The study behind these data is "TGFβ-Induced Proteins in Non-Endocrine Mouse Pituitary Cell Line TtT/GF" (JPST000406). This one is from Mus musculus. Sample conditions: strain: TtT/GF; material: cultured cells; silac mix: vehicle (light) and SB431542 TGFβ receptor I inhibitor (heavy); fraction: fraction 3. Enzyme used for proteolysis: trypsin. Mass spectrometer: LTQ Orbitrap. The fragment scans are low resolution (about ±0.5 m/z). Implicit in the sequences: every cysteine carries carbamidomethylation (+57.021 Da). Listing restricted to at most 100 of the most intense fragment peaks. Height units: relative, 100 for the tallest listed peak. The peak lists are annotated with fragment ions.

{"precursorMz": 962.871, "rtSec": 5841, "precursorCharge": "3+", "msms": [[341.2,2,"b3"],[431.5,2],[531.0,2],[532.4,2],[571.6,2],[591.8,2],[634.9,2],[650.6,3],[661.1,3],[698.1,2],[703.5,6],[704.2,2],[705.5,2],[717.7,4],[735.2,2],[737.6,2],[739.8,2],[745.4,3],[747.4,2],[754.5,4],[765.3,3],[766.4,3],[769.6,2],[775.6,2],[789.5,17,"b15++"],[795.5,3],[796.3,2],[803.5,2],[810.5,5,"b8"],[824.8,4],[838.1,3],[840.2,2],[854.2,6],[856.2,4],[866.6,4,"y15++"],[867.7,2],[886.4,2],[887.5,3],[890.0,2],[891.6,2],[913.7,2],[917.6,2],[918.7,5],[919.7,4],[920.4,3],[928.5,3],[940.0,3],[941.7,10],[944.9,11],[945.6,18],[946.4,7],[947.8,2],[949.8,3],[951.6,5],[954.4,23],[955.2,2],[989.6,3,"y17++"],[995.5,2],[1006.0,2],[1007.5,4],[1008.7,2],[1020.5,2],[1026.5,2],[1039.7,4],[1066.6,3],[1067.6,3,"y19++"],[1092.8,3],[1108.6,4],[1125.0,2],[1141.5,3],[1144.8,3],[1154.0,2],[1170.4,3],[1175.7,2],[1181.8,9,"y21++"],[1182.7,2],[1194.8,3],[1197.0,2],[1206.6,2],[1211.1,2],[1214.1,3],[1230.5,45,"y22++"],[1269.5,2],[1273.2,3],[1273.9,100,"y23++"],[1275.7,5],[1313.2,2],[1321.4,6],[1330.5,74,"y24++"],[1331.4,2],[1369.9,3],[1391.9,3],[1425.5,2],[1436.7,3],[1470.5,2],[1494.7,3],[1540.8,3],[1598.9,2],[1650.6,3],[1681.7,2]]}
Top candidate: NLISPDLGVVFLNVPENLK(+6)DPEPNIK(+6)
How sure: 90%
Competing matches: -
Mods: a heavy SILAC label on K19 and a heavy SILAC label on K26
Calculated monoisotopic mass: 2885.5941 Da
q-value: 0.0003
Protein: Microtubule-associated protein 1B (Map1b, P14873)
Taxon: Mus musculus
Residues the ladder does not order: N1-L2, D6-L7, V10-F11, L12-P15, E16-K26